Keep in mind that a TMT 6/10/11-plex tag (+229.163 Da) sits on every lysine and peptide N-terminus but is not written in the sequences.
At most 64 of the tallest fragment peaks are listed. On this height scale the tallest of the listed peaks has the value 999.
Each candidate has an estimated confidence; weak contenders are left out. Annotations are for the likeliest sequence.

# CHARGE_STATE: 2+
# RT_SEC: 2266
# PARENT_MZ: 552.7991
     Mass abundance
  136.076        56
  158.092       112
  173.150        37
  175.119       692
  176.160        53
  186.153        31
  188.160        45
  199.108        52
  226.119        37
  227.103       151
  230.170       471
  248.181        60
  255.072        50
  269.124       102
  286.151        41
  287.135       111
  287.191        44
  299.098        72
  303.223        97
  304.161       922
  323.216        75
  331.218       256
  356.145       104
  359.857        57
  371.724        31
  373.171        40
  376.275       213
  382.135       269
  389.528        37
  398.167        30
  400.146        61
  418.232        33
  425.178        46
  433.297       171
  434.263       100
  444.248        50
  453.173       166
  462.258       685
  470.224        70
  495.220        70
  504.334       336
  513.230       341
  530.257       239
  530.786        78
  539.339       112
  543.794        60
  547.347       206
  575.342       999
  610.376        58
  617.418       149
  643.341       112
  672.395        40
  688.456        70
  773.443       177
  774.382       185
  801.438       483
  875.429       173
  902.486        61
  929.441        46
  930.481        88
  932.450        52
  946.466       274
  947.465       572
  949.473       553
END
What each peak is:
175.119: y1
304.161: y2
530.257: y4
643.341: y5
774.382: y6
331.218: b1
462.258: b2
575.342: b3
672.395: b4
801.438: b5
930.481: b6
158.092: y1-NH3
286.151: y2-H2O
287.135: y2-NH3
513.230: y4-NH3
444.248: b2-H2O
303.223: a1
434.263: a2
547.347: a3
773.443: a5
902.486: a6
543.794: p-H2O^2+
199.108: int(PE-CO)
227.103: int(PE)
356.145: int(PEE)
230.170: intact tag
Possible peptides: {"TMLPEER": "99%"}
Chemical formula: C44[13C]4H82N11[15N]O15S | Theoretical neutral mass: 1103.5848 Da | Cleavages seen: 6 of 6 | Stretches of unproven order: none

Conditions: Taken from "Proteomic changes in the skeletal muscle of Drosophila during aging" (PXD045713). Sample organism: Drosophila melanogaster. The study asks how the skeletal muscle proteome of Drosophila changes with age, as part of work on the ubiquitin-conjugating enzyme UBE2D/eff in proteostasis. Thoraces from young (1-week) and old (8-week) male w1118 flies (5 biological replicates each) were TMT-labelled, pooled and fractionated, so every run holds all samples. Conditions of this sample: run type: fraction series; strain: w1118; material: thorax (skeletal muscle), male; mixed conditions: age 1 week and 8 weeks; fraction: 10. Digestion protease: trypsin. Fragmentation by HCD; spectra measured on Orbitrap Fusion.